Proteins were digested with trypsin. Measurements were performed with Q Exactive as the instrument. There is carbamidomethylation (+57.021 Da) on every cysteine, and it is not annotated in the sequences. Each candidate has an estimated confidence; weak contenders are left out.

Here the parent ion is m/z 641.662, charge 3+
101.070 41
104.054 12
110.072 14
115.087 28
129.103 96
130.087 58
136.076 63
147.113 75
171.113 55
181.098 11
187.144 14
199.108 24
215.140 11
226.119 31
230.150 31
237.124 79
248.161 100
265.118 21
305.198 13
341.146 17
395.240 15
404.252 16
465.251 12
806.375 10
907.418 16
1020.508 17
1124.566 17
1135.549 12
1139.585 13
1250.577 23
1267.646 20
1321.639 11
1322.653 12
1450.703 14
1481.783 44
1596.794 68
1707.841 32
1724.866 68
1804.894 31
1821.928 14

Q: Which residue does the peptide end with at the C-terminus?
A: Lysine [K].

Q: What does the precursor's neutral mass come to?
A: 1921.964 Da, where the mass equals 3 times (m/z − 1.00728).

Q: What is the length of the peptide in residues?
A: Length: 17 residues.

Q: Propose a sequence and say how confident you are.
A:
  TPQDTIQRPTSMYGVTK (firm, 99%)

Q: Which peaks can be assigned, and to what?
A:
147.113: y1+
248.161: y2+
404.252: y4+
1139.585: y10+
1267.646: y11+
1481.783: y13+
1596.794: y14+
1724.866: y15+
1821.928: y16+
199.108: b2+
129.103: y1-H2O+
130.087: y1-NH3+
230.150: y2-H2O+
1707.841: y15-NH3+
1804.894: y16-NH3+
181.098: b2-H2O+
1020.508: b9-NH3+
171.113: a2+
187.144: internal-TI-CO
215.140: internal-TI
226.119: internal-PQ
341.146: internal-PQD
101.070: imm. Q
104.054: imm. M
136.076: imm. Y